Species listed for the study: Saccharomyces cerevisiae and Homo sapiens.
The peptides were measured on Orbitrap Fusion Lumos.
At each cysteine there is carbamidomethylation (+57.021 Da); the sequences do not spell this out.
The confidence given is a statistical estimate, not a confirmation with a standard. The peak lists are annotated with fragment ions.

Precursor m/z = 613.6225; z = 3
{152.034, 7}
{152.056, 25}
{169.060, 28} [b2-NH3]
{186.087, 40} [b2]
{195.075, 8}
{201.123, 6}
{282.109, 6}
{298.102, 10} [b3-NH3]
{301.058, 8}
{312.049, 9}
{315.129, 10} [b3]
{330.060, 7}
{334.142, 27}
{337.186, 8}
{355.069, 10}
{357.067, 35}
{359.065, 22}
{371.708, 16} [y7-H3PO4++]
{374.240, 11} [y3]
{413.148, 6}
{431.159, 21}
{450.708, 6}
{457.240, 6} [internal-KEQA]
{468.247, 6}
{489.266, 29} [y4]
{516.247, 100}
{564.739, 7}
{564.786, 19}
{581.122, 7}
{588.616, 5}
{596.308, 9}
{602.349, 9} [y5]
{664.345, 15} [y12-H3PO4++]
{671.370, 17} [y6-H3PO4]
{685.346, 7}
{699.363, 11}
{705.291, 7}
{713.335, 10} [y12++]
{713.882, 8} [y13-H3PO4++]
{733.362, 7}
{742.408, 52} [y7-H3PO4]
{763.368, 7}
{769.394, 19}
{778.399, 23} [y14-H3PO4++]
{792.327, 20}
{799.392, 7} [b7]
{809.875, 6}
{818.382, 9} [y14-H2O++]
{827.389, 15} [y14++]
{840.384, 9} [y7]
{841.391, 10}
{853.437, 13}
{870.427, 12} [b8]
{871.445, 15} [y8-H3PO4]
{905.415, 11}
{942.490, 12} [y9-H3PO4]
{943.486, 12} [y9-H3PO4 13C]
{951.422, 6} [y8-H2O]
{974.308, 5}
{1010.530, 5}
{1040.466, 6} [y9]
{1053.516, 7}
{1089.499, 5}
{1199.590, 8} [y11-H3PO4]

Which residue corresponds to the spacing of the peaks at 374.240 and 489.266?
With a residue mass of 115.027, aspartate (D) matches the gap of 115.026.

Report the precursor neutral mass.
It is 1837.846 Da, since (m/z − 1.00728) × 3 gives that value.

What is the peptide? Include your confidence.
GQEVKEQAEAS[Phospho]IDNLK
Match probability: 99%